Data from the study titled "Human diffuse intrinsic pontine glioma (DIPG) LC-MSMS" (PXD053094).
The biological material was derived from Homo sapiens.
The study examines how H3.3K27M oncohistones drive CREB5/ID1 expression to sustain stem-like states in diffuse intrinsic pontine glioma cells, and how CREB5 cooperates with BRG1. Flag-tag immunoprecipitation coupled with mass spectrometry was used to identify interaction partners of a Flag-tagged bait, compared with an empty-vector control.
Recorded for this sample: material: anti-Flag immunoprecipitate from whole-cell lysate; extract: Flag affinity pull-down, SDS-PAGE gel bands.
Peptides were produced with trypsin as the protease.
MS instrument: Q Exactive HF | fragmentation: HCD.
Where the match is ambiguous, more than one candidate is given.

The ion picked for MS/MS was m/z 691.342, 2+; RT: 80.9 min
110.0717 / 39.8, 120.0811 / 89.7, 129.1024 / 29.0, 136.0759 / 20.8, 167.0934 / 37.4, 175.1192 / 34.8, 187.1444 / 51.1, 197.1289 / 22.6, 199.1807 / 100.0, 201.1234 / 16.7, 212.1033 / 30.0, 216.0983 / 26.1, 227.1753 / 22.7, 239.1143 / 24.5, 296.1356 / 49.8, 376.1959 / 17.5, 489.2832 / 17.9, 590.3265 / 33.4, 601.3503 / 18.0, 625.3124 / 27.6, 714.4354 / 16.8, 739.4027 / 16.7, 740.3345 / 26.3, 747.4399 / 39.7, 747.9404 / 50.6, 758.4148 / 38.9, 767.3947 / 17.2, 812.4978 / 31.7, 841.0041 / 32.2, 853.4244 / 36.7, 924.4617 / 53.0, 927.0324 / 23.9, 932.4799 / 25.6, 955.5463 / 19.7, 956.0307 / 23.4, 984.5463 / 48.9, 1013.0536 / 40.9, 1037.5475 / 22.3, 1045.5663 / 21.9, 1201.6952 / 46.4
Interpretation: SGAELALDYLC[Propionamide]R
Confidence: favoured
Measured neutral mass: 1380.669 Da
Identified fragments:
110.0717 / 39.8 [?], 120.0811 / 89.7 [?], 129.1024 / 29.0 [?], 136.0759 / 20.8 [imm Y], 167.0934 / 37.4 [?], 175.1192 / 34.8 [y1], 187.1444 / 51.1 [?], 197.1289 / 22.6 [?], 199.1807 / 100.0 [?], 201.1234 / 16.7 [?], 212.1033 / 30.0 [?], 216.0983 / 26.1 [b3], 227.1753 / 22.7 [?], 239.1143 / 24.5 [?], 296.1356 / 49.8 [?], 376.1959 / 17.5 [?], 489.2832 / 17.9 [?], 590.3265 / 33.4 [?], 601.3503 / 18.0 [?], 625.3124 / 27.6 [y4], 714.4354 / 16.8 [?], 739.4027 / 16.7 [?], 740.3345 / 26.3 [y5], 747.4399 / 39.7 [?], 747.9404 / 50.6 [?], 758.4148 / 38.9 [?], 767.3947 / 17.2 [?], 812.4978 / 31.7 [?], 841.0041 / 32.2 [?], 853.4244 / 36.7 [y6], 924.4617 / 53.0 [y7], 927.0324 / 23.9 [?], 932.4799 / 25.6 [?], 955.5463 / 19.7 [?], 956.0307 / 23.4 [?], 984.5463 / 48.9 [?], 1013.0536 / 40.9 [?], 1037.5475 / 22.3 [y8], 1045.5663 / 21.9 [?], 1201.6952 / 46.4 [?]